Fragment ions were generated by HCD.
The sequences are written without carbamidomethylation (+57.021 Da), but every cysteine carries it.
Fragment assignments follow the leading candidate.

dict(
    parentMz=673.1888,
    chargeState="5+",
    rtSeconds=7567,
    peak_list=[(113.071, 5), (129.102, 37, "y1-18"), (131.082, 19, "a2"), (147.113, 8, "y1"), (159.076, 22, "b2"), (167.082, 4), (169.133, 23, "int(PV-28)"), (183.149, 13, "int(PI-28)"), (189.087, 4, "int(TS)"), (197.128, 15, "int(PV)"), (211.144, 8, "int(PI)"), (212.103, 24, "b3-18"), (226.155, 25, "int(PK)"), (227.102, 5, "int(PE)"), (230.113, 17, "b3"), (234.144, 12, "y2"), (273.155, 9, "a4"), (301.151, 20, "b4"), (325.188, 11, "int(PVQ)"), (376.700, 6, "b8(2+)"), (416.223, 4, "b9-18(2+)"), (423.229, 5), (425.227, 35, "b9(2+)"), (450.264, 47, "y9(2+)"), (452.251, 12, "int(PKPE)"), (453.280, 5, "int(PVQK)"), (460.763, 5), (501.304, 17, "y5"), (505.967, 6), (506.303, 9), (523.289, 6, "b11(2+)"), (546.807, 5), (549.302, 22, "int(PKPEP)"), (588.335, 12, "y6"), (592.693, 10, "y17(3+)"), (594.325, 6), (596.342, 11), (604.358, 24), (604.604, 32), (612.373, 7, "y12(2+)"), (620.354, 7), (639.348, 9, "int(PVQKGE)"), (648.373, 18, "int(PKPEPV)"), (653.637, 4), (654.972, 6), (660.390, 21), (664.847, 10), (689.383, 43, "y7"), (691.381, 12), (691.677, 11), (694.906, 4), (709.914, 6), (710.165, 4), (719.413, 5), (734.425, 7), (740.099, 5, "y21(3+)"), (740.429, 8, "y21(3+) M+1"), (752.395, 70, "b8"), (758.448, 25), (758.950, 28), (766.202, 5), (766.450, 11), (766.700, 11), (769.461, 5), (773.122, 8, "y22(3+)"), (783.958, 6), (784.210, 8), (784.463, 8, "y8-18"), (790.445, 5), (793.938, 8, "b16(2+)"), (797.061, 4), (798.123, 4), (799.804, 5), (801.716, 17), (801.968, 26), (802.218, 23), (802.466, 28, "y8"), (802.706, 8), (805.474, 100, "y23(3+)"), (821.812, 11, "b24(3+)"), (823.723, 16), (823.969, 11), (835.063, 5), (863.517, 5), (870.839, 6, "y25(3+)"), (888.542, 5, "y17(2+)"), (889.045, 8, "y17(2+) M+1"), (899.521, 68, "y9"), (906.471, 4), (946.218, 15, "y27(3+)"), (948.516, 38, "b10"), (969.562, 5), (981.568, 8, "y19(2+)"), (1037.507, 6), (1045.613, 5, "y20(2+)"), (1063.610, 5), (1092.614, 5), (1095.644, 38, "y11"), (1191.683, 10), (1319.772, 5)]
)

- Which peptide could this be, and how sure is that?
  ASAAPKPEPVPVQKGEPKEVVKPVPITSPAVSK (99%)